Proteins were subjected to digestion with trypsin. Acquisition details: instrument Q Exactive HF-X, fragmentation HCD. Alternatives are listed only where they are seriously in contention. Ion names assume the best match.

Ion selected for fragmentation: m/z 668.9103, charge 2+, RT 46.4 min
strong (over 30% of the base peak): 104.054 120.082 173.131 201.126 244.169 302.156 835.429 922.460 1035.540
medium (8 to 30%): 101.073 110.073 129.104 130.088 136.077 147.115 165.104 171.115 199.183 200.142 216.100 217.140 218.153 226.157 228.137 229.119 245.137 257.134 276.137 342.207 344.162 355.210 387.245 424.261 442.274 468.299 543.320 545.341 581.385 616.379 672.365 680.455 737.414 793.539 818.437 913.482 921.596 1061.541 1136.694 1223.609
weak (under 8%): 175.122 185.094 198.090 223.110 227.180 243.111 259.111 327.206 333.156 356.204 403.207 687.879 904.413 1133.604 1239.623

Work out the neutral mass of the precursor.
The m/z less the proton mass (1.00728), all multiplied by 2, is 1335.806 Da.

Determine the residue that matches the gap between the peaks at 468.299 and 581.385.
The observed gap, 113.086, agrees with the residue mass of leucine or isoleucine (L/I), 113.084.

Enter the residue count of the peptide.
12 residues in total.

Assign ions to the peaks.
101.073 imm Q
110.073 imm H
129.104 y1-H2O
130.088 y1-NH3
147.115 y1
173.131 a2
200.142 y2-H2O
201.126 b2
218.153 y2
344.162 int TNQ
355.210 y3
468.299 y4
581.385 y5
680.455 y6
793.539 y7
921.596 y8
1136.694 y10

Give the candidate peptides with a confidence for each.
1. SLTNQLVILHAK (99%)